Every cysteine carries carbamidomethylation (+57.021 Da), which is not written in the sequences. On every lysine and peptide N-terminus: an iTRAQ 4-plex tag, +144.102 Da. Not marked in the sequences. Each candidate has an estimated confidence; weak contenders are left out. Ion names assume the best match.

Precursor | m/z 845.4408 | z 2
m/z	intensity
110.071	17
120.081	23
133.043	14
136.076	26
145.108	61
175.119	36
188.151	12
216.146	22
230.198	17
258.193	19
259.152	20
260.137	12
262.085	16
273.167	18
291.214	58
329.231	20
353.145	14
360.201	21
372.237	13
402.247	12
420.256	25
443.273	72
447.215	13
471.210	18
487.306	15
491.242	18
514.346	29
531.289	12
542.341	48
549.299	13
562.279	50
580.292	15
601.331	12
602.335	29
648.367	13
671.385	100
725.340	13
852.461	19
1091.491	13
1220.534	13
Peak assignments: {"120.081": "immonium F", "136.076": "immonium Y", "145.108": "whole tag", "259.152": "b1", "291.214": "y1", "360.201": "b2", "402.247": "y2-H2O", "420.256": "y2", "491.242": "b3", "531.289": "y3-H2O", "549.299": "y3", "562.279": "b4", "648.367": "y4", "725.340": "b5", "852.461": "y6"}
Best hit: NTMAYIGFVEEK (prob. 0.99)
Modifications: only the fixed ones
Elemental formula: C71[13C]6H120N16[15N]2O22S
Calculated mass: 1688.8687 Da
Mass error: -1.0 ppm
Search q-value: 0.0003
Source protein: PDZ and LIM domain protein 5 (Pdlim5, Q8CI51)
Position in protein: 446-457
Neutral mass: 1688.867 Da

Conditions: The sample comes from Mus musculus. Experimental condition: material: sperm; itraq mix: Cmtm4 knockout and wild type. Enzyme: trypsin. Instrument = Q Exactive.